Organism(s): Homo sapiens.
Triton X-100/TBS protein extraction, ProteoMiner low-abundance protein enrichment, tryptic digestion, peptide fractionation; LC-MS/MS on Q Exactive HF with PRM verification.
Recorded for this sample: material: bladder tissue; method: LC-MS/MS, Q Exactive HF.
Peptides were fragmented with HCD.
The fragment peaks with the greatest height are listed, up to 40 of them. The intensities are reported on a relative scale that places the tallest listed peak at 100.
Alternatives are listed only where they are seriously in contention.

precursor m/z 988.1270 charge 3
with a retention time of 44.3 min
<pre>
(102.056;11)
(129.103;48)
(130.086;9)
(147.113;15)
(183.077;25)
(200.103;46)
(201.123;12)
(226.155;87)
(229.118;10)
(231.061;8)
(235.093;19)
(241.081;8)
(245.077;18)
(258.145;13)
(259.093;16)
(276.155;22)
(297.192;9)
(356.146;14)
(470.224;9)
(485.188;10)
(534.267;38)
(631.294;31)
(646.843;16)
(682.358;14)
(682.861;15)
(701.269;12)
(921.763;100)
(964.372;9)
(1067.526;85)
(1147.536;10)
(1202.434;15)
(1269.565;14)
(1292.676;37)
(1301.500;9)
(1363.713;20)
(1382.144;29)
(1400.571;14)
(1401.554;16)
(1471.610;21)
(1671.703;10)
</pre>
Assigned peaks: 102.056 [E immonium]; 129.103 [y(1)-H2O]; 130.086 [y(1)-NH3]; 147.113 [y(1)]; 183.077 [b(2)-NH3]; 200.103 [b(2)]; 226.155 [int. PK]; 231.061 [int. DD]; 241.081 [int. EE-H2O]; 245.077 [int. ED]; 258.145 [y(2)-H2O]; 259.093 [int. EE]; 276.155 [y(2)]; 297.192 [int. APK]; 356.146 [int. EPE]; 470.224 [int. PKED]; 485.188 [int. EPEE]; 534.267 [y(9)^2+]; 631.294 [y(5)]; 646.843 [y(11)^2+]; 682.358 [y(12)^2+]; 682.861 [y(12)^2+ isotope]; 701.269 [b(12)^2+]; 921.763 [y(24)^3+]; 1067.526 [y(9)]; 1147.536 [y(20)^2+]; 1269.565 [y(22)^2+]; 1292.676 [y(11)]; 1363.713 [y(12)]; 1382.144 [y(24)^2+]
Possible peptides: {"AQPKEDEEEDDDVVAPKPPIEPEEEK": "fairly high"}
Mods: none; Formula: C126H196N30O52; Precursor error: -0.8 ppm; Bond coverage: 10 of 25; Protein: Cytoplasmic dynein 1 intermediate chain 2 (DYNC1I2, Q13409); Taxon: Homo sapiens; Observed mass: 2961.359 Da; Order taken from the database: A1-Q2, P3-K4, E5-D6, E7-D12, P16-K17, P18-E21, P22-E24